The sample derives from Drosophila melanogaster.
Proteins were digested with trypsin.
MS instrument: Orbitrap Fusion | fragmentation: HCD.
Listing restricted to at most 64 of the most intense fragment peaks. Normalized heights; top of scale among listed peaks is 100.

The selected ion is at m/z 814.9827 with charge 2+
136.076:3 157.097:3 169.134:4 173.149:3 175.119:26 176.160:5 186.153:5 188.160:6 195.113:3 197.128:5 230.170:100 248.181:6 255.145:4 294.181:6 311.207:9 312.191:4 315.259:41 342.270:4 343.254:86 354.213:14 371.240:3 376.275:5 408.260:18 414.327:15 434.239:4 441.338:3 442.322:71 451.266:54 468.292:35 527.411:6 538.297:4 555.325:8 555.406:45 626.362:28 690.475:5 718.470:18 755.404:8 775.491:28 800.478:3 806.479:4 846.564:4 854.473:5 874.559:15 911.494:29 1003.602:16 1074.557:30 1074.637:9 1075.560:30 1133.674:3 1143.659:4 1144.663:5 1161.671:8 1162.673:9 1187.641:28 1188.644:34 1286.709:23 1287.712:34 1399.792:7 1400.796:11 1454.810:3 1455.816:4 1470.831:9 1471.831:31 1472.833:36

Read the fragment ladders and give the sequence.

The precursor at m/z 814.9827, charge 2+, has a neutral mass of 1627.951 Da.

y ions: C-terminus first, starting mass water plus a proton (19.018):
y1 175.119: +156.101 = R
y3 371.240: +196.121 = a gap (could be P + V, in either order)
y4 468.292: +97.052 = P
y5 555.325: +87.033 = S
y6 626.362: +71.037 = A
y7 755.404: +129.042 = E
y8 854.473: +99.069 = V
y9 911.494: +57.021 = G
y10 1074.557: +163.063 = Y
y11 1187.641: +113.084 = L/I
y12 1286.709: +99.068 = V
Between the last y ion and the whole peptide (MH+): 342.25 = L/I with the terminal +229.16

Starting from a proton (1.007), the b series reads from the N-terminus:
b1 343.254: +342.247 = L/I with the terminal +229.16
b2 442.322: +99.068 = V
b3 555.406: +113.084 = L/I
b4 718.470: +163.064 = Y
b5 775.491: +57.021 = G
b6 874.559: +99.068 = V
b7 1003.602: +129.043 = E
b8 1074.637: +71.035 = A
b9 1161.671: +87.034 = S

These singly charged ions give only part of the sequence: [+229.1629]-LVLYGVEASP<gap 196.121>R. L = Leu or Ile.

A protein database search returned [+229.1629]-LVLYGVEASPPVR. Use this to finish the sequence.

196.121 Da is PV, whose residues add up to 196.121.
The whole peptide comes to 1627.950 Da, against 1627.951 measured.

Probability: 0.99
Labelled peaks: Imm-Y (136.076), int(GV) (157.097), int(PV-CO) (169.134), y1 (175.119), int(PP) (195.113), int(PV) (197.128), whole tag (230.170), int(PPV) (294.181), a1 (315.259), b1 (343.254), y3-NH3 (354.213), y3 (371.240), a2 (414.327), b2 (442.322), y4-NH3 (451.266), y4 (468.292), a3 (527.411), y5-NH3 (538.297), y5 (555.325), b3 (555.406), y6 (626.362), a4 (690.475), b4 (718.470), y7 (755.404), b5 (775.491), a6 (846.564), y8 (854.473), b6 (874.559), y9 (911.494), b7 (1003.602), y10 (1074.557), b8 (1074.637), y10 M+1 (1075.560), a9 (1133.674), b9-H2O (1143.659), b9-H2O M+1 (1144.663), b9 (1161.671), b9 M+1 (1162.673), y11 (1187.641), y11 M+1 (1188.644), y12 (1286.709), y12 M+1 (1287.712)